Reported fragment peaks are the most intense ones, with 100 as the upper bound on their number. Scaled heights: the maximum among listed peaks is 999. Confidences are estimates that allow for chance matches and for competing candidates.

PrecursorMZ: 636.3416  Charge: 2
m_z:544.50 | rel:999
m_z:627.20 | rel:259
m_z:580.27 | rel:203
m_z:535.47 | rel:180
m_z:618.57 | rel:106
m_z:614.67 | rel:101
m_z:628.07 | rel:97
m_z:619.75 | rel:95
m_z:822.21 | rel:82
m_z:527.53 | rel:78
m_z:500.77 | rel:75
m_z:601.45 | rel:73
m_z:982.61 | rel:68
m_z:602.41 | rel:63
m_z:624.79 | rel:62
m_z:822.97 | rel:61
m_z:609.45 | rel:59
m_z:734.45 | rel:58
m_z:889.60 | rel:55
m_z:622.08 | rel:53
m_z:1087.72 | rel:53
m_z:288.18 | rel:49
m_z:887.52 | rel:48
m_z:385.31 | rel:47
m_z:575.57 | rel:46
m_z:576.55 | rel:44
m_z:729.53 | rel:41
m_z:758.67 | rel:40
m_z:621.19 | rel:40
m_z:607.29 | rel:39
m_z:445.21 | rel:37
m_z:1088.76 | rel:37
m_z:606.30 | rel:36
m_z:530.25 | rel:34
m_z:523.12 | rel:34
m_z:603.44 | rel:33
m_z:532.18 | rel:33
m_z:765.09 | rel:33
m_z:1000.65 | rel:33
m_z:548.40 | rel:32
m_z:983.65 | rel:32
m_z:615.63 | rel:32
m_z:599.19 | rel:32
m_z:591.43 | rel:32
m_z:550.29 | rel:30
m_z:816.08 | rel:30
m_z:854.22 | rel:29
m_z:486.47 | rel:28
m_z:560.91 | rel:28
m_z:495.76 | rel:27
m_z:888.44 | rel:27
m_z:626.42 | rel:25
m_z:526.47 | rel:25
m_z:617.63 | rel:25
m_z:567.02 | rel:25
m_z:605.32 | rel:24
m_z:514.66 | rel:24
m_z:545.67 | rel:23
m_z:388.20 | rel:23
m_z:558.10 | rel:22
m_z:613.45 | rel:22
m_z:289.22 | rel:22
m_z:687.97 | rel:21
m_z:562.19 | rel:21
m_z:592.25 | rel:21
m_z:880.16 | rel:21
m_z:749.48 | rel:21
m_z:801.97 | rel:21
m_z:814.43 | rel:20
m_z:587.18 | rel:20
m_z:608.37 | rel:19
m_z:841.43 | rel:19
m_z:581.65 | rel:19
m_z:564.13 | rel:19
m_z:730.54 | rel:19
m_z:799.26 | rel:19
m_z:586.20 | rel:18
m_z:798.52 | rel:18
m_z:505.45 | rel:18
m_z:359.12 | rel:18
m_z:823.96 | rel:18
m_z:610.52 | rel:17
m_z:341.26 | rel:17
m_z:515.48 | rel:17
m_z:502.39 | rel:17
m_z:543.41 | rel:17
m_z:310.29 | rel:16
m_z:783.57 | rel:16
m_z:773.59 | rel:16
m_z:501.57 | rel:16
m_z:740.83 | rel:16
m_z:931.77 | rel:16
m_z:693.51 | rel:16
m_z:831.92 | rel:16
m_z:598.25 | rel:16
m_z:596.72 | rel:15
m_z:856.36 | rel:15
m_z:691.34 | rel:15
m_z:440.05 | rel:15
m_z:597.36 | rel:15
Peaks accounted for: 385.31 = y3, 535.47 = y9-H2O^2, 544.50 = y9^2, 580.27 = y10^2, 601.45 = y5, 627.20 = precursor-H2O^2, 729.53 = y6, 730.54 = y6 M+1, 887.52 = b8, 888.44 = b8 M+1, 889.60 = y7, 982.61 = b9-H2O, 1000.65 = b9, 1087.72 = y9, 1088.76 = y9 M+1
Peptide call: LAPTC(cam)KSELPR
Probability correct: 99%
Mods: carbamidomethylation on C5
Formula: C54H94N16O17S
Calculated mass: 1270.6704 Da
Precursor error: -1.3 ppm
Backbone bonds with an ion: 7 of 10
Source protein: Protein Niban 2 (Niban2, Q8R1F1)
Protein positions: 508-518

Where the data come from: The specimen is from Mus musculus. Experimental condition: strain: 4T1; material: extracellular vesicles; treatment: paclitaxel; time: 72 h; medium: EV-depleted medium with 5% FBS. Instrument: LTQ Orbitrap Elite. MS2 resolution: low (0.5 m/z tolerance).